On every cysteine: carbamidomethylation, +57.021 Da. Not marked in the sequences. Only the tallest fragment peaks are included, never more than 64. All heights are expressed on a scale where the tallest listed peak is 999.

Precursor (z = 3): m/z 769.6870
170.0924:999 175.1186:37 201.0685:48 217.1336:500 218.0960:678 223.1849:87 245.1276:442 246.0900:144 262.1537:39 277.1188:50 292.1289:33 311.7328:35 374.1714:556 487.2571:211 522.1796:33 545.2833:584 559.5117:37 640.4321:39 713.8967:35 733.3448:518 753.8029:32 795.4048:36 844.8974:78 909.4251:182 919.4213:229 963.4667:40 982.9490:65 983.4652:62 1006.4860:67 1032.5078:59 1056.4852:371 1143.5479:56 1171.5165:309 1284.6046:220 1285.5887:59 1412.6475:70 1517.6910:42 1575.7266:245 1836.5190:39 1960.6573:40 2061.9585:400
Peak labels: {"y1": 175.1186, "y2": 262.1537, "y4": 545.2833, "y6": 733.3448, "y7": 919.4213, "y8": 1056.4852, "y9": 1171.5165, "y10": 1284.6046, "y11": 1412.6475, "y12": 1575.7266, "y13++": 844.8974, "y14++": 909.4251, "y15++": 982.9490, "y16": 2061.9585, "b2": 246.0900, "y2-NH3": 245.1276, "a2": 218.0960, "int. FE": 277.1188, "int. YQ": 292.1289, "int. PFE": 374.1714, "int. PFEI": 487.2571}
Putative IDs:
#1 NMPFEIYQLDHWGMPWSR, confident, 99%
Modifications: none
Chemical formula: C107H147N27O27S2
Theoretical neutral mass: 2306.0401 Da
Precursor error: -0.4 ppm
Residues whose order the peaks leave open: N1-M2, G13-M14, P15-W16

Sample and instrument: Organism: Nitrososphaera viennensis EN76. Recorded for this sample: strain: EN76; material: cells; treatment: copper limitation (TETA chelator); time: 13 days; extract: TRIzol protein extract. Digestion enzyme: trypsin. The mass spectrometer was Q Exactive Plus. Charge deconvolution was applied to those fragments whose charge was readable.